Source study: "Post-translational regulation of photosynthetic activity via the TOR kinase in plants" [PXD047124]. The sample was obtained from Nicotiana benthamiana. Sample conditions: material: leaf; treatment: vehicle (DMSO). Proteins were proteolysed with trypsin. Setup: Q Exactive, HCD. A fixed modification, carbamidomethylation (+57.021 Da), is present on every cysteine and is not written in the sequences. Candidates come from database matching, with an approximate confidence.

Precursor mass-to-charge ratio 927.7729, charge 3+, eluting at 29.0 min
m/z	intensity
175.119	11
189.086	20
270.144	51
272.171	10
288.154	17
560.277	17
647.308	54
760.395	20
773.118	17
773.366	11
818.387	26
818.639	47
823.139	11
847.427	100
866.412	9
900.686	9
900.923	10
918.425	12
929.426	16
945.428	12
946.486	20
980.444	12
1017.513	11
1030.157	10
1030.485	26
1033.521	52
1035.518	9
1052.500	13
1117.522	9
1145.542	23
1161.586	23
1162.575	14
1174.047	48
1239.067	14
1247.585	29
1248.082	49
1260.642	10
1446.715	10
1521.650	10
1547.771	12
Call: TSVFGGEFQSGHTADVQSVSISSSNPR
Match confidence: 99%
Modified residues: none
Formula: C117H181N35O44
Share of listed intensity explained: 71%
Bond coverage: 17 of 26
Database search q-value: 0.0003
Observed mass: 2780.297 Da
Stretches of unproven order: T1-S2, G6-E7, F8-H12, A14-D15, S23-N25
Marked peaks: 847.427 -> y8, 647.308 -> y6, 1033.521 -> y10, 270.144 -> b3-H2O, 1248.082 -> y24(2+) 13C, 1174.047 -> y23(2+), 1247.585 -> y24(2+), 1145.542 -> y22(2+), 1161.586 -> y11, 189.086 -> b2, 760.395 -> y7, 946.486 -> y9, 560.277 -> y5, 288.154 -> b3, 1239.067 -> y24-NH3(2+), 1052.500 -> y20(2+), 918.425 -> b18(2+), 1547.771 -> y15, 175.119 -> y1, 1260.642 -> y12, 272.171 -> y2, 1521.650 -> b15, 1446.715 -> y14